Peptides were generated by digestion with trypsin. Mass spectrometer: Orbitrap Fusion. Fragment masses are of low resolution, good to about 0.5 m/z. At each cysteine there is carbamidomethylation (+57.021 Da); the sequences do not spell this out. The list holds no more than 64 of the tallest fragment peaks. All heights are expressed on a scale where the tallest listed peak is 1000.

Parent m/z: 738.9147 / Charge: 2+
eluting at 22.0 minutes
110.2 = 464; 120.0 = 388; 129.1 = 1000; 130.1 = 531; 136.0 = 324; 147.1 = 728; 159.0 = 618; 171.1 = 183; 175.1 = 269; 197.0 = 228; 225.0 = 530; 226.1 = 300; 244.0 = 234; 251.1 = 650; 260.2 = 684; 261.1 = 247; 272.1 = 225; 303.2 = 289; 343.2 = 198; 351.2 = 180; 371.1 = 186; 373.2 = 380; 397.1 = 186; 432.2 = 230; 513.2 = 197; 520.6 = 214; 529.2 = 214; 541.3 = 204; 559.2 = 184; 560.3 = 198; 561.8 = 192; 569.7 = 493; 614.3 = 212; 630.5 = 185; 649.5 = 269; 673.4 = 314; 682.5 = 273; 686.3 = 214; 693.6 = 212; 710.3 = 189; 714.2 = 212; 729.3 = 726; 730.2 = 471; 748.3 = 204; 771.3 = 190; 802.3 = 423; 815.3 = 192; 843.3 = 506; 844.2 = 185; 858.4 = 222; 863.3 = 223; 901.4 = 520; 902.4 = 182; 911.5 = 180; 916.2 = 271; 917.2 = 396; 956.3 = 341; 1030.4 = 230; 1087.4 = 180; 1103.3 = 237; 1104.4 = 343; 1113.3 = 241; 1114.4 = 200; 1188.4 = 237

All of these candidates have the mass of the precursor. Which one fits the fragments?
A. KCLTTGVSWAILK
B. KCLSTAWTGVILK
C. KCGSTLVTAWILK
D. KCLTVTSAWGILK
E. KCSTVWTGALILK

Candidate E, KCSTVWTGALILK. Count of matched b and y ions: 6 for A, 7 for B, 7 for C, 5 for D and 9 for E.

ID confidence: 0.99
Annotated peaks:
129.1: y1-H2O
147.1: y1
159.0: immonium W
260.2: y2
272.1: b2-NH3
373.2: y3
559.2: b5-NH3
614.3: y6
863.3: b7
901.4: y8
1087.4: b10-NH3
1104.4: b10
1188.4: y11